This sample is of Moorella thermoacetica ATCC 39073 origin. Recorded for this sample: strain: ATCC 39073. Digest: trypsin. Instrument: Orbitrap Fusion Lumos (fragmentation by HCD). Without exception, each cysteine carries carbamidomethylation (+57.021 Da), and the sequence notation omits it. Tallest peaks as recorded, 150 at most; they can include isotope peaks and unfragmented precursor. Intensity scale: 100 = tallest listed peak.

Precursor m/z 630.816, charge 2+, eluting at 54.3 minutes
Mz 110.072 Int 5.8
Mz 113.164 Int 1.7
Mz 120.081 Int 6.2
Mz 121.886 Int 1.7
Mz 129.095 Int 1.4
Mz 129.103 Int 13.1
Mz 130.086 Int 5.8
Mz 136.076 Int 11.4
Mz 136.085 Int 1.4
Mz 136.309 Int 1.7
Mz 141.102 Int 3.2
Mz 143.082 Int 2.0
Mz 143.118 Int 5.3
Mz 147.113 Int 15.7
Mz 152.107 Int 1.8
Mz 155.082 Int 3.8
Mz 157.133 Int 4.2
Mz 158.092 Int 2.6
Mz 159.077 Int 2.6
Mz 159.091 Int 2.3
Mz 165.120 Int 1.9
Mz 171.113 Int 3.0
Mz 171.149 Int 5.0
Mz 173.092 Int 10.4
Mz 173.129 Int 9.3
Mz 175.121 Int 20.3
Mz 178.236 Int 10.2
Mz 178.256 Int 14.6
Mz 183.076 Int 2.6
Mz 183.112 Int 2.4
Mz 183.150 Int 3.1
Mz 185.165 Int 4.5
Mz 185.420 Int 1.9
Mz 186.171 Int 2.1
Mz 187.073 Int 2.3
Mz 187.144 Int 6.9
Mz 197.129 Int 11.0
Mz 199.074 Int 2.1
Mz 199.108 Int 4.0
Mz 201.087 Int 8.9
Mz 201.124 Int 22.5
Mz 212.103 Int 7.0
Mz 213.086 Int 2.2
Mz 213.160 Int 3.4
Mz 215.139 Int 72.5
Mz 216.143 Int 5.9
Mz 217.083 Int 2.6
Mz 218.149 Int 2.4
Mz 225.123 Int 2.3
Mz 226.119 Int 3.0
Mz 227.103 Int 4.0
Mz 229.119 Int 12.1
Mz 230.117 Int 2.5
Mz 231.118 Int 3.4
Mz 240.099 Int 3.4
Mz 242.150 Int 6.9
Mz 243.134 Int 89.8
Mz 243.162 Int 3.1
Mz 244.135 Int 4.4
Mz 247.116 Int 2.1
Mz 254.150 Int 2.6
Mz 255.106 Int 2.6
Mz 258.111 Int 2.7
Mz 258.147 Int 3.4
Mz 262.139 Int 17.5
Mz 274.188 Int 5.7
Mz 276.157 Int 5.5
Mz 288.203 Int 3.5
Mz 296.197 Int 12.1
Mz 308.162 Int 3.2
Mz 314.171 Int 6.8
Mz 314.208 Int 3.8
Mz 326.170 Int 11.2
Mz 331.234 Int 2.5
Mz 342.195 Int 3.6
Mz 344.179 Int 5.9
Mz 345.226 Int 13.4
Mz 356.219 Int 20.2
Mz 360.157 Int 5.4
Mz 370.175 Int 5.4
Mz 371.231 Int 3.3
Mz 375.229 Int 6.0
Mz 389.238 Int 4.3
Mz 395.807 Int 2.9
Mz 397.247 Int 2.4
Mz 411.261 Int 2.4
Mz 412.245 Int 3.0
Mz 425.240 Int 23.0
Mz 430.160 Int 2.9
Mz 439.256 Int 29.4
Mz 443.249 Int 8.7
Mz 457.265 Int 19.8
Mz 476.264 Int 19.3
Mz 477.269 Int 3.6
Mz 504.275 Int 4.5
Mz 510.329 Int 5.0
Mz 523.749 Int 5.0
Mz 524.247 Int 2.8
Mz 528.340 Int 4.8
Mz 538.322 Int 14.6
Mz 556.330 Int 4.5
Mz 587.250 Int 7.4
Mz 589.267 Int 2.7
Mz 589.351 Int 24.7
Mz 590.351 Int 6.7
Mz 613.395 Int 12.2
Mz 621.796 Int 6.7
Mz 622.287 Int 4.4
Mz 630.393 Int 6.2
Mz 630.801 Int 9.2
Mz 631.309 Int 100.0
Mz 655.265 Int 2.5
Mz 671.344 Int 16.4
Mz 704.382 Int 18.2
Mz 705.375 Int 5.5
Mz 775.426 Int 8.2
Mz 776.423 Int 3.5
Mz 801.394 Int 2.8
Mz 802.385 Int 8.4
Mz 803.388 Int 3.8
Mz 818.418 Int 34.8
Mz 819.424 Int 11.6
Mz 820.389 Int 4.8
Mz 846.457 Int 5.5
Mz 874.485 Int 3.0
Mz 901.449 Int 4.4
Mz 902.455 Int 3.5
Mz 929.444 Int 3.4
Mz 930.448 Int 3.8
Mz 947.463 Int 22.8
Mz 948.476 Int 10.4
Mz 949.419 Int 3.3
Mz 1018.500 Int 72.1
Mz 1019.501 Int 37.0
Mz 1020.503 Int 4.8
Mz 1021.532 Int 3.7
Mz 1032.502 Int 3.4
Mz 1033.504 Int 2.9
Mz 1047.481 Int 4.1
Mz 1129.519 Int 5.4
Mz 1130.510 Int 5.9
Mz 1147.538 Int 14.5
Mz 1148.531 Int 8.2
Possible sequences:
#1 LEAENDLMAVR	99%
Elemental formula: C52H89N15O19S
Calculated mass: 1259.6180 Da
Matched intensity: 46%
Ions assigned:
143.12 → internal AV-CO
158.09 → y1-NH3
171.11 → internal AV
173.09 → internal EA-CO
175.12 → y1
183.08 → internal EA-H2O
201.09 → internal EA
201.12 → internal DL-CO
215.14 → a2
216.14 → a2 M+1
225.12 → b2-H2O
229.12 → internal DL
243.13 → b2
244.14 → b2 M+1
274.19 → y2
314.17 → b3
344.18 → y6-NH3++
345.23 → y3
360.16 → internal DLM
430.16 → internal AEND
476.26 → y4
477.27 → y4 M+1
589.35 → y5
590.35 → y5 M+1
655.27 → b6-NH3
704.38 → y6
801.39 → y7-NH3
818.42 → y7
819.42 → y7 M+1
929.44 → y8-H2O
930.45 → y8-NH3
947.46 → y8
1018.50 → y9
1019.50 → y9 M+1
1020.50 → y9 M+2
1129.52 → y10-H2O
1130.51 → y10-NH3
1147.54 → y10
1148.53 → y10 M+1